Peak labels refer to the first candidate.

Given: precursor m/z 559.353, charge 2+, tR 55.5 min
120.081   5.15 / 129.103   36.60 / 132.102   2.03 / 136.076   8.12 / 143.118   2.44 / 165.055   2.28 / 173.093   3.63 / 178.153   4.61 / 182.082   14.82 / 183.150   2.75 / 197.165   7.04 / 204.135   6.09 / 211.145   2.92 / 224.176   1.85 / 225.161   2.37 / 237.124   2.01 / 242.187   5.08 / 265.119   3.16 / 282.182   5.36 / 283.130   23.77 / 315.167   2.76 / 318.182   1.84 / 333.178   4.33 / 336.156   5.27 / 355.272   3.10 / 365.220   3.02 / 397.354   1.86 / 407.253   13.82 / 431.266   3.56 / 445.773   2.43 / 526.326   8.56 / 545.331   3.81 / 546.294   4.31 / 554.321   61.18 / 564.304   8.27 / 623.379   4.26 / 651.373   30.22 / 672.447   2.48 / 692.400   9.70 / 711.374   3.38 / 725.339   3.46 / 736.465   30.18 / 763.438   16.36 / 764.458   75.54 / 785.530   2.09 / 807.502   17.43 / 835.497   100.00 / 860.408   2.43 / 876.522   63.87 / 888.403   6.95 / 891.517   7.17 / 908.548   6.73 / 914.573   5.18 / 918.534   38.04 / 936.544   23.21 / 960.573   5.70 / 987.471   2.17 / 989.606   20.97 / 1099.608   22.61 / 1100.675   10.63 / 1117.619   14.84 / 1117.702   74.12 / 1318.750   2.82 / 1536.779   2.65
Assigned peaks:
120.081	imm(F)
129.103	y1-18
204.135	y2
224.176	b2-18
225.161	b2-17
242.187	b2
315.167	y3-18
333.178	y3
355.272	b3
545.331	y5
672.447	b6
692.400	y6
763.438	y7
785.530	b7
876.522	y8
914.573	b8
989.606	y9
1117.702	prec
Peptide call: KIIAFVLEGK
Conf.: 99%
Lower-ranked matches: none found
Monoisotopic mass: 1116.6907 Da | Share of listed intensity explained: 30% | Backbone bonds with an ion: 8 of 9
Probably co-isolated: RIHFPLATY [z=2] - y1 182.082, y2 283.130, b3 407.253, b4 554.321, y5 564.304, b5 651.373, y6 711.374, b6 764.458, b7 835.497, b8 936.544

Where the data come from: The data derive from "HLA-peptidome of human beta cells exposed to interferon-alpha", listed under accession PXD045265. Sample organism: Homo sapiens. Experimental condition: strain: ECN90 beta-cell line; material: pancreatic beta cells; treatment: interferon-alpha; fraction: odd HPLC fractions pool. The analysis was done without digesting the sample with a protease. Instrument | Q Exactive HF.